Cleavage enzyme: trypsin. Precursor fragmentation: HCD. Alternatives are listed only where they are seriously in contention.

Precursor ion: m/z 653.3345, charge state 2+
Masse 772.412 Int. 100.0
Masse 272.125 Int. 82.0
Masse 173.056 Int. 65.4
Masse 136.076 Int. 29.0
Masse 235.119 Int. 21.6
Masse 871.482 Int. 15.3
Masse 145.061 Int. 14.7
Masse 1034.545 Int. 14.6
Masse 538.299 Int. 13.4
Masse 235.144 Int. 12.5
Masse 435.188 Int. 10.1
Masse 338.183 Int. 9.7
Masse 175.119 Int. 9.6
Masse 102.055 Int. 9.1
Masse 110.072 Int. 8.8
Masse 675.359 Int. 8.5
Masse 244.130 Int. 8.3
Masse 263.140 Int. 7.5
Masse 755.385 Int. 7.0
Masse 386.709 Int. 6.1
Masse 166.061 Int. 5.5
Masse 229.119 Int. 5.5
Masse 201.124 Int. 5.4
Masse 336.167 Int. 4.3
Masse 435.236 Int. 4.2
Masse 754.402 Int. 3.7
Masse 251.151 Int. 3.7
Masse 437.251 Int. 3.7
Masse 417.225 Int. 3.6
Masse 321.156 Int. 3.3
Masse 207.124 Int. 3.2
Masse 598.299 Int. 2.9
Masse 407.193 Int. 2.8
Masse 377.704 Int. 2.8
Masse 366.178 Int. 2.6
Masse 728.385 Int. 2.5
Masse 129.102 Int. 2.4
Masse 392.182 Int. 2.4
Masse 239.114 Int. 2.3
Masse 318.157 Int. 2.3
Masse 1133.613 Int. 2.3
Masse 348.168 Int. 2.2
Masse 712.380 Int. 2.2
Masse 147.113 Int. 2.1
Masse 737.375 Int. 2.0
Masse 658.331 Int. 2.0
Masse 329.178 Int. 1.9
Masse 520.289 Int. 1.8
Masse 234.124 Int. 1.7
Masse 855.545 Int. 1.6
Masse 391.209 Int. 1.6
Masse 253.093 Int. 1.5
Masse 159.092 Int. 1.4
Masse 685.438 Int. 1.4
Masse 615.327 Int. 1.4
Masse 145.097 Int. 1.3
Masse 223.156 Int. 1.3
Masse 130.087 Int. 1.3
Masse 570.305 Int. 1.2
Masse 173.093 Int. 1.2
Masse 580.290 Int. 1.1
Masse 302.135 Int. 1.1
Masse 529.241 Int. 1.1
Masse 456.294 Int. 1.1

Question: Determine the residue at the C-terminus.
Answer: R (arginine).

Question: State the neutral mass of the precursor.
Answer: 1304.654 Da. Working: subtract the proton mass 1.00728 from the m/z, then multiply by 2.

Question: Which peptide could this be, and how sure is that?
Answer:
1) (+43.01)-EVYVPHTVYR | 0.99

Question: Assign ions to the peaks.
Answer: 102.055 [Imm-E]; 110.072 [Imm-H]; 136.076 [Imm-Y]; 145.061 [a1]; 173.056 [b1]; 175.119 [y1]; 201.124 [internal-TV]; 207.124 [internal-PH-CO]; 235.119 [internal-PH]; 235.144 [internal-VY-CO]; 239.114 [internal-HT]; 244.130 [a2]; 263.140 [internal-VY]; 272.125 [b2]; 318.157 [internal-PHT-H2O]; 321.156 [y2-NH3]; 329.178 [y5-H2O++]; 336.167 [internal-PHT]; 338.183 [y2]; 377.704 [y6-H2O++]; 386.709 [y6++]; 407.193 [a3]; 435.188 [b3]; 435.236 [internal-VPHT]; 437.251 [y3]; 520.289 [y4-H2O]; 538.299 [y4]; 598.299 [internal-PHTVY]; 658.331 [y5-NH3]; 675.359 [y5]; 754.402 [y6-H2O]; 755.385 [y6-NH3]; 772.412 [y6]; 871.482 [y7]; 1034.545 [y8]; 1133.613 [y9]

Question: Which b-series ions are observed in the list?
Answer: b1, b2 and b3.

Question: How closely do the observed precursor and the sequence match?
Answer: The expected m/z is 653.3329, making the error +2.4 ppm.

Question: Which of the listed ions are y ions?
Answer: y1, y2, y3, y4, y5, y6, y7, y8 and y9.